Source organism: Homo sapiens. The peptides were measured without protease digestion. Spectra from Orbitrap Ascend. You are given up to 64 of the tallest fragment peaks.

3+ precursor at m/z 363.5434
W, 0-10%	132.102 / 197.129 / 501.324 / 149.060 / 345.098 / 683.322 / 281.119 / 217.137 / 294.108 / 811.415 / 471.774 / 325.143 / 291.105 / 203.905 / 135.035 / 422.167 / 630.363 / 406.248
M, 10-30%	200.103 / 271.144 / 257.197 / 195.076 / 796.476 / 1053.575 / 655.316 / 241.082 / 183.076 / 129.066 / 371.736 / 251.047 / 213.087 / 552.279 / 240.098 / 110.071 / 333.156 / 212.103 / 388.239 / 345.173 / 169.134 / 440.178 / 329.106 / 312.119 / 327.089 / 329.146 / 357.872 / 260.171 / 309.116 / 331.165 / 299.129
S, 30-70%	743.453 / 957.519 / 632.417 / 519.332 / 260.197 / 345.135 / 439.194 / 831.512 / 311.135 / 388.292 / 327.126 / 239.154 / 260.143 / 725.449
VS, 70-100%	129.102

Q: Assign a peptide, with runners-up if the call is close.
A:
1. QEAQIMKKL, 99%

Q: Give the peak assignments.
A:
ion	m/z
y6-NH3	743.453
b8	957.519
y5	632.417
y4	519.332
y2	260.197
b4-H2O	439.194
y7	831.512
b3-H2O	311.135
y3	388.292
MK internal	260.143
AQ internal	200.103
KK internal	257.197
b2-NH3	241.082
b5-H2O	552.279
b2-H2O	240.098
MKK internal	388.239
b4-NH3	440.178
b3-NH3	312.119
b3	329.146
y4²⁺	260.171
y1	132.102
y4-H2O	501.324
b6-H2O	683.322
b7-H2O	811.415
y8-H2O²⁺	471.774

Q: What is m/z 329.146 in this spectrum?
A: The peak at m/z 329.146 comes from b3, that is, the first 3 residues (QEA), charge 1+.

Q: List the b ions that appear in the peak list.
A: b3 and b8.

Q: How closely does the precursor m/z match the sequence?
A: From the calculated m/z, 363.5426, an error of +2.2 ppm follows.